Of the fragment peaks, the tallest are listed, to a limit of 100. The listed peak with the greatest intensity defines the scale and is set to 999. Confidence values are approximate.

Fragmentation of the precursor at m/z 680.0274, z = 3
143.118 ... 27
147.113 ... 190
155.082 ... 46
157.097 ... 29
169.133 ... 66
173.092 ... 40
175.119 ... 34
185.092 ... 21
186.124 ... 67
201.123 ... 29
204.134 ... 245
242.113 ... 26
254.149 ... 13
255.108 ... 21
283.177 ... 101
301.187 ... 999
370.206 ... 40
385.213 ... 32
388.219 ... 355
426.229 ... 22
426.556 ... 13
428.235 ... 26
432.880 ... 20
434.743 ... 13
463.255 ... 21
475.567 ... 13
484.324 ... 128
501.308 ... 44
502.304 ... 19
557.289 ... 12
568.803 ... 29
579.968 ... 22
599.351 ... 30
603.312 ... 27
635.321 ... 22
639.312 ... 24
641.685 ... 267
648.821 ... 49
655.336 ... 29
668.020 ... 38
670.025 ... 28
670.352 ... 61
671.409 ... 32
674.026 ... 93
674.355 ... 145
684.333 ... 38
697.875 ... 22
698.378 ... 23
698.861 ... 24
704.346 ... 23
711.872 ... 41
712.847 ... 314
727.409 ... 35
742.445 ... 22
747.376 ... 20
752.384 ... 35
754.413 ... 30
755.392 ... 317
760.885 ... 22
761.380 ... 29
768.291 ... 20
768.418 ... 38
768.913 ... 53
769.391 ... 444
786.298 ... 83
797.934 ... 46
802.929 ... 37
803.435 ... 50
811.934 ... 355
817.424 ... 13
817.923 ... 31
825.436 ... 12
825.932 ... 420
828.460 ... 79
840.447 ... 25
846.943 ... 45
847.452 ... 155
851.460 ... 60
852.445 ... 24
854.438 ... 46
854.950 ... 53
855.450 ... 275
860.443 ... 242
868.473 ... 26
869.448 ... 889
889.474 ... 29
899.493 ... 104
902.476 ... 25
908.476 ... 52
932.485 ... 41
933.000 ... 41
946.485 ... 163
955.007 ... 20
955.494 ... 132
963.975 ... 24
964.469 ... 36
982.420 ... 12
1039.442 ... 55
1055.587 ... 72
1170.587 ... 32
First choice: DRRPMLVGPNC(cam)AGIISPGK [0.99]
Modified residues: carbamidomethylation on C11 | Elemental formula: C86H148N28O25S2 | Calculated mass: 2037.0612 Da | Precursor error: -0.4 ppm | Cleavages seen: 14 of 18
Identified fragments: y1 = 147.113 | y2 = 204.134 | y3 = 301.187 | y4 = 388.219 | y5 = 501.308 | y7 = 671.409 | y8 = 742.445 | y9 = 902.476 | y11 2+ = 557.289 | y12 = 1170.587 | y18 3+ = 641.685 | b3 = 428.235 | b6 2+ = 385.213 | b7 2+ = 434.743 | b8 2+ = 463.255 | b10 2+ = 568.803 | b11 2+ = 648.821 | b12 2+ = 684.333 | b13 2+ = 712.847 | b14 2+ = 769.391 | b15 2+ = 825.932 | b16 2+ = 869.448 | b18 2+ = 946.485 | y2-H2O = 186.124 | y3-H2O = 283.177 | y4-H2O = 370.206 | b2-NH3 = 255.108 | b6-NH3 = 752.384 | b7-NH3 = 851.460 | b7-NH3 2+ = 426.229 | b8-NH3 = 908.476 | b15-NH3 2+ = 817.424 | b16-H2O 2+ = 860.443 | parent-H2O 3+ = 674.026 | parent-NH3 3+ = 674.355 | GP internal = 155.082 | VG internal = 157.097 | SP internal = 185.092 | IS internal = 201.123 | SPG internal = 242.113 | VGP internal = 254.149

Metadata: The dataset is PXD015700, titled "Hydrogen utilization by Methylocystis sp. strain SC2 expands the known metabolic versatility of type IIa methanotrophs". Species of origin: Methylocystis hydrogenophila. enzyme=trypsin. Spectra from Q Exactive.